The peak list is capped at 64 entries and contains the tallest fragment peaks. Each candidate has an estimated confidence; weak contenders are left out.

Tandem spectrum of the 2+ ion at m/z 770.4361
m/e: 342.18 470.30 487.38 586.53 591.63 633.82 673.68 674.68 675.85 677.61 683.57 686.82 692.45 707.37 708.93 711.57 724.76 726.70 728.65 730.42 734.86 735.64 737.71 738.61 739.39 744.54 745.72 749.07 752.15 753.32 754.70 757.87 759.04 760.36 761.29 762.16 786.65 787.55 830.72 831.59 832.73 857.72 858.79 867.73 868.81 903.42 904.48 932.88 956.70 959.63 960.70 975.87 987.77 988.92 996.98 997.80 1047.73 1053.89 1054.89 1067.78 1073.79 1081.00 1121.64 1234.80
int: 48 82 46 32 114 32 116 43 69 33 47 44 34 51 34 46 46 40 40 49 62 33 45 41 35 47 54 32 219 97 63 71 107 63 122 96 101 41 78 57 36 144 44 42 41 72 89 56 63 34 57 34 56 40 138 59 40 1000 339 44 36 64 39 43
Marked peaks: 586.53 = y5, 673.68 = y6, 786.65 = y7, 857.72 = y8, 956.70 = y9, 1053.89 = y10, 591.63 = y11 2+, 487.38 = b4, 683.57 = b6, 754.70 = b7, 867.73 = b8, 1067.78 = b10, 470.30 = b4-NH3, 761.29 = p-H2O 2+, 674.68 = y6 iso1, 787.55 = y7 iso1, 858.79 = y8 iso1, 1054.89 = y10 iso1
Candidate peptides:
1. WGDKPVALSIVQAR (0.99)
Formula: C70H114N20O19
Calculated mass: 1538.8569 Da
Matched intensity: 48%
Cleavages seen: 8 of 13
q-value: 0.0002
Observed mass: 1538.858 Da
Residues whose order the peaks leave open: W1-D3, V11-R14

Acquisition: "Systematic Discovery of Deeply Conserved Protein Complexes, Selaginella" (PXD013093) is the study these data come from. Sample species: Selaginella moellendorffii. Sample details: run type: fraction series; material: green tissue; extract: native protein extract, size exclusion chromatography; fraction: SEC fraction 03. Digestion enzyme: trypsin. Spectra from Orbitrap Fusion Lumos. Fragment m/z values are accurate only to about 0.5.